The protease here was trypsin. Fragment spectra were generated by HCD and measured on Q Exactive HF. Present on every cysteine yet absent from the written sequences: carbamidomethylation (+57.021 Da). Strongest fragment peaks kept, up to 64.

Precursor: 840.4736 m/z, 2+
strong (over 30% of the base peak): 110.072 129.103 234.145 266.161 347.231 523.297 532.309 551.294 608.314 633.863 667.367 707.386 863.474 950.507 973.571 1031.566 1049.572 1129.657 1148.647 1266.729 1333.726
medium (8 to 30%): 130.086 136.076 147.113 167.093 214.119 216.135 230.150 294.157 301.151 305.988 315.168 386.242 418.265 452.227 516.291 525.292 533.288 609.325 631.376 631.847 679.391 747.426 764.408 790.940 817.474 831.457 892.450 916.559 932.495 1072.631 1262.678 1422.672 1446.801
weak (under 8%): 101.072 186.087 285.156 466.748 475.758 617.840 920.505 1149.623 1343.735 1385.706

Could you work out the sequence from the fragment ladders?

Converting the precursor at m/z 840.4736 (2+) to neutral mass gives 1678.933 Da.

y series (read from the C-terminus; start 19.018, water plus a proton):
y1 147.113: +128.095 = K
y2 234.145: +87.032 = S
y3 347.231: +113.086 = L/I
y4 418.265: +71.034 = A
y5 532.309: +114.044 = N
y6 631.376: +99.067 = V
y ion 817.474: +186.098 = a gap (could be W, or S + V, in either order)
y ion 916.559: +99.085 = V
y ion 973.571: +57.012 = G
y ion 1072.631: +99.060 = V
y ion 1129.657: +57.026 = G
y ion 1266.729: +137.072 = H
Step from the last y ion to MH+: 413.21 = a gap of unknown composition

b ladder (N-terminus first), start = proton (1.007):
b ion 301.151: +300.144 = a gap of unknown composition
b ion 551.294: +250.143 = a gap (could be H + L/I, in either order)
b ion 608.314: +57.020 = G
b ion 707.386: +99.072 = V
b ion 764.408: +57.022 = G
b ion 863.474: +99.066 = V
b ion 950.507: +87.033 = S
b ion 1049.572: +99.065 = V
b ion 1148.647: +99.075 = V
b ion 1262.678: +114.031 = N
b ion 1333.726: +71.048 = A
b ion 1446.801: +113.075 = L/I
Delta (MH+ - H2O - last b): 215.13 = a gap (could be K + S, in either order)

Given the precursor mass, the b ion at 301.151 and the y ion at 1266.729 break bonds that are 113.07 apart: L/I

So far the sequence reads <300.144>LHGVGVSVVNALSK, with masses in place of the unread parts. I and L are not distinguished.

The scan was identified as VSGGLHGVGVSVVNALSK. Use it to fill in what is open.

VSGG accounts for the 300.144 gap (calc. 300.143).
Its calculated mass is 1678.937 Da, and the precursor gives 1678.933.

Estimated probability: 0.99
Fragment matches:
immonium H: 110.07
y(1)-H2O+: 129.10
y(1)-NH3+: 130.09
y(1)+: 147.11
int. NA: 186.09
int. VN: 214.12
a(3)+: 216.14
y(2)+: 234.15
int. VNA: 285.16
int. HGV: 294.16
b(4)+: 301.15
int. SGGL: 315.17
y(3)+: 347.23
y(4)+: 418.27
b(11)-H2O++: 466.75
b(11)++: 475.76
b(12)-H2O++: 516.29
a(6)+: 523.30
b(12)++: 525.29
y(5)+: 532.31
b(6)-H2O+: 533.29
b(6)+: 551.29
b(7)+: 608.31
y(6)+: 631.38
b(14)++: 631.85
y(13)++: 633.86
b(15)++: 667.37
a(8)+: 679.39
b(8)+: 707.39
y(16)++: 747.43
b(9)+: 764.41
y(17)++: 790.94
y(8)+: 817.47
b(10)+: 863.47
y(9)+: 916.56
b(11)-H2O+: 932.50
b(11)+: 950.51
y(10)+: 973.57
b(12)-H2O+: 1031.57
b(12)+: 1049.57
y(11)+: 1072.63
y(12)+: 1129.66
b(13)+: 1148.65
b(14)+: 1262.68
y(13)+: 1266.73
b(15)+: 1333.73
b(16)+: 1446.80